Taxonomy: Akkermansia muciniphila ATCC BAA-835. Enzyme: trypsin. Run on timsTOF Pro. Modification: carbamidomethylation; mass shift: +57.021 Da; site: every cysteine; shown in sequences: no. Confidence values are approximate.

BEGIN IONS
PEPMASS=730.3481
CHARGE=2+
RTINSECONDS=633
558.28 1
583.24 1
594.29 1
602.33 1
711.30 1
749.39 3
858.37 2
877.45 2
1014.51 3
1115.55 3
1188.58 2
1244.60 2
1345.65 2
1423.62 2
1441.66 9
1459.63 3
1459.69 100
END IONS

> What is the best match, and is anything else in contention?
NTETHQFQAEVR
How sure: 99%

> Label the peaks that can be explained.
{"558.28": "y9^2", "583.24": "b5", "602.33": "y5", "711.30": "b6", "749.39": "y6", "858.37": "b7", "877.45": "y7", "1014.51": "y8", "1115.55": "y9", "1244.60": "y10", "1345.65": "y11", "1459.69": "p"}